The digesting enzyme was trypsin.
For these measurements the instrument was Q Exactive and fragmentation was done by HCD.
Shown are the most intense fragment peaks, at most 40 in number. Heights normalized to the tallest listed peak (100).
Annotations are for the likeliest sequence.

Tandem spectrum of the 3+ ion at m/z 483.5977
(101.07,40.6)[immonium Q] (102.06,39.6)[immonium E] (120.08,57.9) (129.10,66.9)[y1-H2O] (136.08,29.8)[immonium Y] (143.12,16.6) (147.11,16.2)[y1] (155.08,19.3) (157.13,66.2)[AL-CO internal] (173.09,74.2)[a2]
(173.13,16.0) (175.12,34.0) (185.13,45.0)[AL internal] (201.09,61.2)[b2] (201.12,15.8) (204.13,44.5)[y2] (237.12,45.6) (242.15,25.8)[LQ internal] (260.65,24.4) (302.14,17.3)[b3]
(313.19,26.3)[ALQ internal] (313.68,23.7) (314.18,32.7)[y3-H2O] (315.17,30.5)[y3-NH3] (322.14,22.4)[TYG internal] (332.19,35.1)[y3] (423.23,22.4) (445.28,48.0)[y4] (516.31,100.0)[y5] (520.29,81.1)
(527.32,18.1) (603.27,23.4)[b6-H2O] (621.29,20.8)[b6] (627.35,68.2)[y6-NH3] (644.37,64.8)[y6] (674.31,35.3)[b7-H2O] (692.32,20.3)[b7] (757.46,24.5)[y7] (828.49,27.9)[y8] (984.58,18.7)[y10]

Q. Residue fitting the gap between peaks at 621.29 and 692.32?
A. The residue mass of alanine (A) is 71.04, which matches the gap of 71.03.

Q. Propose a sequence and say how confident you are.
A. {"AETYGVALQALQGK": 0.99}

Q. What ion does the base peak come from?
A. What appears at m/z 516.31 is y5, namely the last 5 residues (ALQGK), charge 1+.

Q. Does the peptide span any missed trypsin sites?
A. No site was missed.

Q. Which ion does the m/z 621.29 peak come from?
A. The peak at m/z 621.29 is b6: the first 6 residues (AETYGV), charge 1+.